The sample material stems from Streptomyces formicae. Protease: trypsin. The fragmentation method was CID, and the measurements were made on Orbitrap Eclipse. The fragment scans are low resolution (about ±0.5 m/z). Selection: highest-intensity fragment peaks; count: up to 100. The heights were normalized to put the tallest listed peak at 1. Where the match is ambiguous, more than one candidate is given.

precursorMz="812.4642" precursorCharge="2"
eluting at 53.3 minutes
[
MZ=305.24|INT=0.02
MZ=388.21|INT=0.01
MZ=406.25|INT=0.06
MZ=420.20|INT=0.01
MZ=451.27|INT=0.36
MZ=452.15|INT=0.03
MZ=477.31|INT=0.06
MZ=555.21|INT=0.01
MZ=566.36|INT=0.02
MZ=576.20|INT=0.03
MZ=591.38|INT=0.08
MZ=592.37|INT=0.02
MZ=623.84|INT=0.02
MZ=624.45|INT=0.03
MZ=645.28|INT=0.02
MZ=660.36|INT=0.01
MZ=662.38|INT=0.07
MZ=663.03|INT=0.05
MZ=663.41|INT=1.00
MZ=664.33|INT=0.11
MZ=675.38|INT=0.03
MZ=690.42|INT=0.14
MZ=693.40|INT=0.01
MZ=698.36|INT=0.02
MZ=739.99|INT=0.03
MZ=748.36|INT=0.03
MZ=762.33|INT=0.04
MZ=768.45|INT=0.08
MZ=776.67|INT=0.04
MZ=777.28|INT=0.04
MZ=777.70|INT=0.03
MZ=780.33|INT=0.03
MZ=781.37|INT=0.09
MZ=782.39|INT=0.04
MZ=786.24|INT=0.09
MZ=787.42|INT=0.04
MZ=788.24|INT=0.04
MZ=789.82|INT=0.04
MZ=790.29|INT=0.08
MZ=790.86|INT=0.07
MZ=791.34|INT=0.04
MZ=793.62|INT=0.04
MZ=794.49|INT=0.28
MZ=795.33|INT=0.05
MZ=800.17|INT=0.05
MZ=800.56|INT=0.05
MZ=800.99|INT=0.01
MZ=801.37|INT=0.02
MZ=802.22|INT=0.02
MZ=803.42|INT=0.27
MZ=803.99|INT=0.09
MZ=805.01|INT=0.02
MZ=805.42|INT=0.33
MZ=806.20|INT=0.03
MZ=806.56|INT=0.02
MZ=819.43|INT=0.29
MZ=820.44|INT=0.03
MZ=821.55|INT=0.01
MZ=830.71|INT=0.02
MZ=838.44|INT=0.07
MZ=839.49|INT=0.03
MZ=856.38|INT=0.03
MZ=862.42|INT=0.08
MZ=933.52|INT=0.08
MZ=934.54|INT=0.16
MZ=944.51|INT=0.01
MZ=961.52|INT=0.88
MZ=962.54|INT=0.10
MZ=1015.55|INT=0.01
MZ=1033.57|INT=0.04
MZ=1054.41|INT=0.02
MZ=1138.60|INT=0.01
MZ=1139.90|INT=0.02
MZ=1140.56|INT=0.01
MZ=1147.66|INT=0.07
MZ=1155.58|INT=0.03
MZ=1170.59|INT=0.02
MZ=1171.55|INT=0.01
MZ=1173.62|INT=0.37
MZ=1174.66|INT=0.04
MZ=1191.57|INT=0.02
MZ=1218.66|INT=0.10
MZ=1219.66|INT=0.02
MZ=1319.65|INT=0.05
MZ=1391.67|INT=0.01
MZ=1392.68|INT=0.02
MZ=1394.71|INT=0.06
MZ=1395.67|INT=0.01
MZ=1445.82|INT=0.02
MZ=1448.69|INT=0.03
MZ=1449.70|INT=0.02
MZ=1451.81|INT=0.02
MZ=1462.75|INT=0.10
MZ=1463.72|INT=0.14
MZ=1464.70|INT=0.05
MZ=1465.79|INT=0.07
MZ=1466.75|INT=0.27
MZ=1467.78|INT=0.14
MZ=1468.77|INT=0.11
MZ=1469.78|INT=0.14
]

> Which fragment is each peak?
* 451.27 = y1+ +K[+304.2071]
* 566.36 = y2+ +D
* 663.41 = y3+ +P
* 762.33 = y4+ +V
* 819.43 = y5+ +G
* 934.54 = y6+ +D
* 1033.57 = y7+ +V
* 1147.66 = y8+ +N
* 1218.66 = y9+ +A
* 406.25 = b1+ +[+304.2071]-T
* 477.31 = b2+ +A
* 591.38 = b3+ +N
* 690.42 = b4+ +V
* 805.42 = b5+ +D
* 862.42 = b6+ +G
* 961.52 = b7+ +V
* 1173.62 = b9+ +PD
* 645.28 = y3-H2O+
* 1155.58 = b9-H2O+
* 662.38 = a4+
* 933.52 = a7+
* 803.42 = precursor-H2O++
* 452.15 = y1+ iso1
* 592.37 = b3+ iso1
* 664.33 = y3+ iso1
* 820.44 = y5+ iso1
* 962.54 = b7+ iso1
* 1174.66 = b9+ iso1
* 1219.66 = y9+ iso1

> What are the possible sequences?
[+304.2071]-TANVDGVPDK[+304.2071] (confidence 99%)

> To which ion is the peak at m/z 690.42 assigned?
m/z 690.42: b4+, the first 4 residues (TANV), charge 1+.

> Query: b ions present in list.
b1, b2, b3, b4, b5, b6, b7 and b9.

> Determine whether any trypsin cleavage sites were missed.
None present.